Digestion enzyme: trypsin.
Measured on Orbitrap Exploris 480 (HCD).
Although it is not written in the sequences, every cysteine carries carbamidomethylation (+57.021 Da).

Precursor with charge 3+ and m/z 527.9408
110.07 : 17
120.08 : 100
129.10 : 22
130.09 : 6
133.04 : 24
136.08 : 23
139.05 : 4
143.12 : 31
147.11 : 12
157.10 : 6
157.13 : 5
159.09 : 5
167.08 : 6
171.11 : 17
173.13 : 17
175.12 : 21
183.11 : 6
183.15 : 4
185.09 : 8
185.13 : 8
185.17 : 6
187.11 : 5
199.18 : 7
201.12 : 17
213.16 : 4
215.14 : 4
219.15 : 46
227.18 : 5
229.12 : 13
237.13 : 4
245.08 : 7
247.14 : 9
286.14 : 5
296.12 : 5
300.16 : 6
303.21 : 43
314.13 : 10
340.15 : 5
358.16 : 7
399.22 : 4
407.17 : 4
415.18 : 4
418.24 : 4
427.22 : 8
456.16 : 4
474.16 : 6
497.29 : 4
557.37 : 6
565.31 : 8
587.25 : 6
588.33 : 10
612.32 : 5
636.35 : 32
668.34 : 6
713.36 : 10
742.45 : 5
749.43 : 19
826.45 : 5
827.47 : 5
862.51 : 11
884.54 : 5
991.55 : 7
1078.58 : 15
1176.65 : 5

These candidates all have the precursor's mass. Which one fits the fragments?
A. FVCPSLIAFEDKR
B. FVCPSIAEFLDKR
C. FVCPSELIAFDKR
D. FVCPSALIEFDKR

It's C: FVCPSELIAFDKR. The number of matched b and y ions is 9 for A, 9 for B, 13 for C and 10 for D.

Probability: 99%
Fragment matches:
120.08,imm(F)
219.15,a2+
303.21,y2+
636.35,y5+
133.04,imm(C(cam))
175.12,y1+
749.43,y6+
1078.58,y9+
862.51,y7+
588.33,y10++
314.13,int. PSE
247.14,b2+
427.22,int. PSEL
185.13,int. IA
185.09,int. PS
565.31,y4+
199.18,int. LI-CO
991.55,y8+
157.10,int. PS-CO
668.34,y11++
474.16,int. CPSE
167.08,int. PS-H2O
157.13,int. IA-CO
296.12,int. PSE-H2O
227.18,int. LI
407.17,b3+
418.24,y3+